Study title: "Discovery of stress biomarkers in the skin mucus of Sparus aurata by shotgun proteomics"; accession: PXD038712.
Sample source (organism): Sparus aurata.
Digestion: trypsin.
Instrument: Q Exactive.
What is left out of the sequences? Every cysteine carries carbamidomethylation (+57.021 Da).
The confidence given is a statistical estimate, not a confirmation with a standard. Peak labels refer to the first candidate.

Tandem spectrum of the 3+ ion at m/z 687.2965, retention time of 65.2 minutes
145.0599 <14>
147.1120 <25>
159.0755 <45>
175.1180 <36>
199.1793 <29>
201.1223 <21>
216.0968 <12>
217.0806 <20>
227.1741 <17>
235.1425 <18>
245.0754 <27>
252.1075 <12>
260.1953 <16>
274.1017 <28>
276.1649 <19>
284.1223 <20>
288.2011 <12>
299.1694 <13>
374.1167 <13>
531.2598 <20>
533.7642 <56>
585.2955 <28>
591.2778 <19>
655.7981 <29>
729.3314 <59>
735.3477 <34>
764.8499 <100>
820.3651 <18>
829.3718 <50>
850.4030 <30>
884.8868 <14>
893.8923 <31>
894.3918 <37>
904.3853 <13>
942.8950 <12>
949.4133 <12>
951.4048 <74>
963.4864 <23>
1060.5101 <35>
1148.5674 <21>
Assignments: 175.1180 y1; 533.7642 y8++; 591.2778 y9++; 655.7981 y10++; 729.3314 y11++; 764.8499 y12++; 829.3718 y13++; 893.8923 y14++; 951.4048 y15++; 159.0755 b2; 274.1017 b3; 820.3651 y13-H2O++; 884.8868 y14-H2O++; 942.8950 y15-NH3++; 217.0806 internal SE; 245.0754 internal DE; 374.1167 internal DEE; 894.3918 y14++ isotope
What it could be:
#1 SADEEAFEDNSEEYIRR: 99%
Modifications: none | Chemical formula: C85H126N24O36 | Mass error: -4.4 ppm | Share of listed intensity explained: 60% | From protein: Exportin-2 (CSE1L, A0A671U0K0) | Residues: 374-390 | Neutral mass: 2058.868 Da